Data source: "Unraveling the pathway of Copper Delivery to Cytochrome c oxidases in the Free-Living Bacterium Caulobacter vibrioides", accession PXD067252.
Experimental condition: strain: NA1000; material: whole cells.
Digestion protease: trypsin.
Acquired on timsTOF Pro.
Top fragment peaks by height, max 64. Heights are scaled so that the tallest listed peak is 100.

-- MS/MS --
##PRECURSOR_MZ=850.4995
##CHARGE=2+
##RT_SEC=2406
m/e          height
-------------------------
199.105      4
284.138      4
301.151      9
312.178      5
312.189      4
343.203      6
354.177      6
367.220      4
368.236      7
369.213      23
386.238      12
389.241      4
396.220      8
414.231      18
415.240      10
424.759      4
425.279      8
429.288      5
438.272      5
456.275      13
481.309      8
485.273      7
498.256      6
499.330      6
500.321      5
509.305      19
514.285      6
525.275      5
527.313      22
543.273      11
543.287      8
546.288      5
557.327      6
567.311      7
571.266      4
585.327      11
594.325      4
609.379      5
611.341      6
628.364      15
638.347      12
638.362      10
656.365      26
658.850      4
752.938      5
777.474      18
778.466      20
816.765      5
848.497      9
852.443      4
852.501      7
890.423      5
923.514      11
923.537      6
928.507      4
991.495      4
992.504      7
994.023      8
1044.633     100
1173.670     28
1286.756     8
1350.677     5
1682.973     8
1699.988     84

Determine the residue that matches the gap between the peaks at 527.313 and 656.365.
The residue mass of glutamate (E) is 129.043, which matches the gap of 129.052.

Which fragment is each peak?
  312.18 y2
  609.38 y5
  777.47 y7
  848.50 y8
  424.76 y8^2
  1044.63 y10
  1173.67 y11
  1286.76 y12
  301.15 b4
  414.23 b5
  527.31 b6
  656.37 b7
  923.51 b10
  396.22 b5-H2O
  509.31 b6-H2O
  638.35 b7-H2O
  386.24 a5
  628.36 a7
  1699.99 p

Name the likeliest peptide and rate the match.
AATGLLEPVAPALLAHR (confident)

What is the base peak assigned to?
m/z 1044.633 is due to y10, that is, the last 10 residues (PVAPALLAHR), charge 1+.